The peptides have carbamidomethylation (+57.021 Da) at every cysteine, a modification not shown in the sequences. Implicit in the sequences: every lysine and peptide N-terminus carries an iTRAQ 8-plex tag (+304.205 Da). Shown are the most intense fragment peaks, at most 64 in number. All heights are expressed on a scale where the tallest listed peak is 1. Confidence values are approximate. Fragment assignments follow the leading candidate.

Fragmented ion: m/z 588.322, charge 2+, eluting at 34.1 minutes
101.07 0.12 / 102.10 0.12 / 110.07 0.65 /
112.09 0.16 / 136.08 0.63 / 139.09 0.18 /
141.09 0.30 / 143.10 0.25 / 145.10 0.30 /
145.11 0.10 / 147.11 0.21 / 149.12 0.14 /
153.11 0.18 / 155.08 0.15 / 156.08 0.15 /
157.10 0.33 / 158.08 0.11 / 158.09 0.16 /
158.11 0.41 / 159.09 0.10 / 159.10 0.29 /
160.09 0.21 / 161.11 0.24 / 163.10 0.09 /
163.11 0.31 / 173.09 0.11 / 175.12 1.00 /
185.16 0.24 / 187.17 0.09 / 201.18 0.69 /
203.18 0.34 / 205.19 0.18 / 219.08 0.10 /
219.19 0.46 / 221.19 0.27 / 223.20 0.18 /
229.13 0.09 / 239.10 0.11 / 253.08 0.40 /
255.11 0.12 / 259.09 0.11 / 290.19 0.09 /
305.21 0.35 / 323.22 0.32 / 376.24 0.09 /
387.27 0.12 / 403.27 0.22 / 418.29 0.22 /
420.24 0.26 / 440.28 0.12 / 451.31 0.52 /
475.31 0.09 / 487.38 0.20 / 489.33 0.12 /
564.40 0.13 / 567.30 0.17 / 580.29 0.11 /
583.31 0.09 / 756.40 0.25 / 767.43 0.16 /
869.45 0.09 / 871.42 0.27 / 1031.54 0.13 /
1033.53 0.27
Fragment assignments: 175.12 is y1+ +R | 756.40 is y6+ | 420.24 is b1+ +D | 583.31 is b2+ +Y | 767.43 is b4+ +LA | 158.09 is y1-NH3+ | 229.13 is y2-NH3+ | 112.09 is imm(R-NH3) | 136.08 is imm(Y)
Leading candidate: DYLAYAR
How sure: good
PTMs: only the fixed ones | Calculated monoisotopic mass: 1174.6289 Da | Matched intensity: 19% | Protein: DNA replication licensing factor MCM4 (C7M84_001213, A0A3R7PR63) | Organism: Penaeus vannamei | Neutral mass: 1174.629 Da | Residues the ladder does not order: L3-A4, Y5-A6

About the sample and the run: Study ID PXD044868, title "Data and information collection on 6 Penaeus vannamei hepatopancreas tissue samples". Species sampled: Penaeus vannamei. Experimental condition: material: hepatopancreas; treatment: white spot syndrome virus infection; time: 12 h post infection. Proteolysis was carried out with trypsin. Mass spectrometer: Q Exactive HF.